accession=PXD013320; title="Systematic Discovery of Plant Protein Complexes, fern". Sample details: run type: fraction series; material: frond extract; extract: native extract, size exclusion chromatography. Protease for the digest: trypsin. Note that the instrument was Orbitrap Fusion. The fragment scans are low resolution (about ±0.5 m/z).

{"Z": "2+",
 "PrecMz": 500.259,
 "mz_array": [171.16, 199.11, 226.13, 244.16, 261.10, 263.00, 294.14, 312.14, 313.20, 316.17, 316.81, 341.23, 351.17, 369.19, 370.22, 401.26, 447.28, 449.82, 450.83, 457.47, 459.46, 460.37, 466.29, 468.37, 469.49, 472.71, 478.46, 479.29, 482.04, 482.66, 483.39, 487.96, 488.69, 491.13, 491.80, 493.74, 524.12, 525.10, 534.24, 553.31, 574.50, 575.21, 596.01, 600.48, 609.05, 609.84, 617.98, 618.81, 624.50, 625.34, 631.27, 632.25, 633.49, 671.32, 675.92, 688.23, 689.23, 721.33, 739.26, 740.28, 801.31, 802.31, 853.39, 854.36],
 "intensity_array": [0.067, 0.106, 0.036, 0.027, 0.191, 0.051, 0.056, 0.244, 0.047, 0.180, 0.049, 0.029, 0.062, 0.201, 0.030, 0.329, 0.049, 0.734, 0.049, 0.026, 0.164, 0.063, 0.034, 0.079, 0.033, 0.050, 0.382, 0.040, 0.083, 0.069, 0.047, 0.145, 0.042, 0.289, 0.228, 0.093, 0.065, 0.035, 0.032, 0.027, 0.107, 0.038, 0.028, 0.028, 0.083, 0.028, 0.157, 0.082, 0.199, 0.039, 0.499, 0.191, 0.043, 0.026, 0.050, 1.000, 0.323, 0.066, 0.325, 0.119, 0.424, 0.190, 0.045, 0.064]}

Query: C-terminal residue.
Lysine (K).

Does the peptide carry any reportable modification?
No modifications to list.

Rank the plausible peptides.
* TPLGPSGENK 99%

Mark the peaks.
261.10 y2 +NK; 447.28 y4 +GE; 534.24 y5 +S; 631.27 y6 +P; 316.17 y6^2; 688.23 y7 +G; 801.31 y8 +L; 401.26 y8^2; 449.82 y9^2 +P; 199.11 b2 +TP; 312.14 b3 +L; 369.19 b4 +G; 466.29 b5 +P; 553.31 b6 +S; 739.26 b8 +GE; 853.39 b9 +N; 244.16 y2-NH3; 671.32 y7-NH3; 294.14 b3-H2O; 351.17 b4-H2O; 721.33 b8-H2O; 171.16 a2; 341.23 a4; 491.13 p-H2O^2; 370.22 b4 iso1; 632.25 y6 iso1; 689.23 y7 iso1; 740.28 b8 iso1; 802.31 y8 iso1

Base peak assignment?
The ion observed at m/z 688.23 is y7. It represents the last 7 residues (GPSGENK), charge 1+.

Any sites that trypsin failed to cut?
No.

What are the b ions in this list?
b2, b3, b4, b5, b6, b8 and b9.

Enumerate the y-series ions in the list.
y2, y4, y5, y6, y7, y8 and y9.